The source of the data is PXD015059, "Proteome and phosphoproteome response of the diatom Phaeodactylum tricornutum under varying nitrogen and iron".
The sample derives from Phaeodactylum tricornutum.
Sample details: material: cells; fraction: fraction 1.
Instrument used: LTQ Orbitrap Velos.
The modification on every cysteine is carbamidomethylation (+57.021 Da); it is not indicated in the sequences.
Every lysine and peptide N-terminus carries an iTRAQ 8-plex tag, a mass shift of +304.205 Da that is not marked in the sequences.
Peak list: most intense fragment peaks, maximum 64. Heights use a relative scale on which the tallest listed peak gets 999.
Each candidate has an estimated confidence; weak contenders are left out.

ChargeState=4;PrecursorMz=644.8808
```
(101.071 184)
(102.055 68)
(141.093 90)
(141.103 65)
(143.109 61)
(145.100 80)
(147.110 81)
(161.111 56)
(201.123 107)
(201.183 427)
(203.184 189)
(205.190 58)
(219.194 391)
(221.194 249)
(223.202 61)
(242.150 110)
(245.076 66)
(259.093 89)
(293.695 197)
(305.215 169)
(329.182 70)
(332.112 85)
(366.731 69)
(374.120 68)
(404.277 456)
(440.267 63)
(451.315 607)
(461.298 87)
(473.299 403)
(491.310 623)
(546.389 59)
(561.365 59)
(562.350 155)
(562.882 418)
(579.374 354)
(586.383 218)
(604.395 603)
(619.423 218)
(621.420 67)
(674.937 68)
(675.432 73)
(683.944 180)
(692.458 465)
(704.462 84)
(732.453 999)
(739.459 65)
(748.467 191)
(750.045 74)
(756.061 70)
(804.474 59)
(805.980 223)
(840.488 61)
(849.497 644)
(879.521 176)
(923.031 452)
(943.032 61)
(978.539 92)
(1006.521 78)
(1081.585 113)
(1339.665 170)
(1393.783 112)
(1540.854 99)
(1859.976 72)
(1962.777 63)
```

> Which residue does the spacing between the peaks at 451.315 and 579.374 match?
Observed difference: 128.059. Matching residue: glutamine (Q). Residue mass: 128.059.

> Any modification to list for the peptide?
Negative.

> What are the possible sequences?
VSLQFSDEEIKLQK, 99%

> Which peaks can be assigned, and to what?
mz,ion
101.071,imm Q
102.055,imm E
201.123,int. SL
242.150,int. LQ
245.076,int. DE
259.093,int. EE
305.215,intact tag
329.182,int. SLQ
332.112,int. SDE
374.120,int. DEE
404.277,b1
451.315,y1
473.299,b2-18
491.310,b2
546.389,int. IK
561.365,y2-18
562.350,y2-17
562.882,y4^2+
579.374,y2
586.383,b3-18
604.395,b3
619.423,y5^2+
674.937,y6-18^2+
675.432,y3-17
683.944,y6^2+
692.458,y3
704.462,a4
732.453,b4
739.459,y7-18^2+
748.467,y7^2+
804.474,int. EEIK
805.980,y8^2+
840.488,y9-18^2+
849.497,y9^2+
879.521,b5
923.031,y10^2+
943.032,b11^2+
978.539,y11-17^2+
1081.585,b7
1339.665,b9

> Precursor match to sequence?
theoretical_mz=644.8820; error=-1.9 ppm.

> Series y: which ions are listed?
y1, y2, y3, y4, y5, y6, y7, y8, y9 and y10.